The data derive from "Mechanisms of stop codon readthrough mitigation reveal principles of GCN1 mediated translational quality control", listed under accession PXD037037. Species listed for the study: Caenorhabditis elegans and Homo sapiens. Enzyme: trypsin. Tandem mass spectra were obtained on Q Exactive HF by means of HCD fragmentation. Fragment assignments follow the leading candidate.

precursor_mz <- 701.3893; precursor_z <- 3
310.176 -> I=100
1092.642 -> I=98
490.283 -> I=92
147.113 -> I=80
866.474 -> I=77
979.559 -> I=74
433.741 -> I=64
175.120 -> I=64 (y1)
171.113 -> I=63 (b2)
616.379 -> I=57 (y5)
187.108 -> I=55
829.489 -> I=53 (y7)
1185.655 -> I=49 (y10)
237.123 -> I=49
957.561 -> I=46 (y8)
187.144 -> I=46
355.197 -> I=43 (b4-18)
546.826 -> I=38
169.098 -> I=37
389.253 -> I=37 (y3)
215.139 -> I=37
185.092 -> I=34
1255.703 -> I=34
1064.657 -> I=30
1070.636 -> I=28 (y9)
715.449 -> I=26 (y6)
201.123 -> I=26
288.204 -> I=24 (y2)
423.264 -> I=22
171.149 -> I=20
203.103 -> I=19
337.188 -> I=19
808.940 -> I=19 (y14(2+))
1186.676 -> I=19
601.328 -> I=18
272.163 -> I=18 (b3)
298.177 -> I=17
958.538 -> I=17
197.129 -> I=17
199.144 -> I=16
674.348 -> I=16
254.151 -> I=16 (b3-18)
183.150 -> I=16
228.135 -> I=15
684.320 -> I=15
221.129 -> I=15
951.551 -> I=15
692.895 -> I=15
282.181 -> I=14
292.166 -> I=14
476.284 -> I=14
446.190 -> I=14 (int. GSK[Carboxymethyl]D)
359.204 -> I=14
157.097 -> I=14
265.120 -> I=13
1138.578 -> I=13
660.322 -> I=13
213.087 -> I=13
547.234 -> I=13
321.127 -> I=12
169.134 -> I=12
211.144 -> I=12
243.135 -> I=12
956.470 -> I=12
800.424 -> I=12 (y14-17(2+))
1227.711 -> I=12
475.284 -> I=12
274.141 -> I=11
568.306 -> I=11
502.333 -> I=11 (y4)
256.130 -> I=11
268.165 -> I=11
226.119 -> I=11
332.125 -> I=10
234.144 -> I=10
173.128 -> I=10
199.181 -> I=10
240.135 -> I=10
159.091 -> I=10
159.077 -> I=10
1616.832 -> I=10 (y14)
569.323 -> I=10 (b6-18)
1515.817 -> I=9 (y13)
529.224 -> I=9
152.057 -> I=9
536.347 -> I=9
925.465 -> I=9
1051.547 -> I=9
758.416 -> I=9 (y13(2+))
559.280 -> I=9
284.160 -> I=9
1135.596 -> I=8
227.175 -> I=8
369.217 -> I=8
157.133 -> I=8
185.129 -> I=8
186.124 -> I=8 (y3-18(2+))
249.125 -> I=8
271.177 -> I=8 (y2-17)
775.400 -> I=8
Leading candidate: AVTTITGSK[Carboxymethyl]DLQNVNITLR [leaning]